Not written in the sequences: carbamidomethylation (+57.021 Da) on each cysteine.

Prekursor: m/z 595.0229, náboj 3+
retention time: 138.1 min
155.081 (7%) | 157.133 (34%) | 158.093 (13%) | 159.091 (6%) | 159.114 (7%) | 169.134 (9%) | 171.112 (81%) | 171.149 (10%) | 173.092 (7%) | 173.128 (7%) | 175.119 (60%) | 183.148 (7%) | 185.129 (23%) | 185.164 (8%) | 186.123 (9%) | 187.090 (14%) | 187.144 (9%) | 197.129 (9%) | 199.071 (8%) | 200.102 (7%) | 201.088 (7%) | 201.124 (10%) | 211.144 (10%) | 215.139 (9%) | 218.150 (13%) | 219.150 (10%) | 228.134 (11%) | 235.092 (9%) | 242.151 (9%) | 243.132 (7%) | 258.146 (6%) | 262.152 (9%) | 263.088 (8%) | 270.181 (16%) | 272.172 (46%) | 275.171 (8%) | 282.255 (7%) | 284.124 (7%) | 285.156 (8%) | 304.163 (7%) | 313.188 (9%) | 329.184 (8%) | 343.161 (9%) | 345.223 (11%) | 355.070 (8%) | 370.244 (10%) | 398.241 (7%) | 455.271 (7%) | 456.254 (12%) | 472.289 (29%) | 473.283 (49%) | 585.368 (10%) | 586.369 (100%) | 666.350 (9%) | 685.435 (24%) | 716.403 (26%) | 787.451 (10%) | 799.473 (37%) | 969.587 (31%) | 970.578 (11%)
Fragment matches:
y1 +R	175.119
y3 +GL	345.223
y4 +Q	473.283
y5 +I	586.369
y6 +V	685.435
y7 +N	799.473
y9 +GL	969.587
b2 +AV	171.112
b3 +V	270.181
y1-NH3	158.093
y4-H2O	455.271
b5-H2O	456.254
internal-LN	228.134
internal-IQ	242.151
internal-GLN	285.156
internal-VFG	304.163
internal-IGLN	398.241
Top hit: AVVFGLGGIGLNVIQGLR
Match confidence: confident, 99%
Modifications: none | Chemical formula: C82H139N23O21 | Calculated mass: 1782.0516 Da | Precursor error: -2.6 ppm | Intensity explained: 50% | Precursor neutral mass: 1782.047 Da

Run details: Species listed for the study: Alteromonas macleodii and Ruegeria pomeroyi DSS-3. Experimental condition: strain: DSS-3; material: cells; medium: glucose + acetate. The peptides result from digestion with trypsin. Measured on Orbitrap Fusion.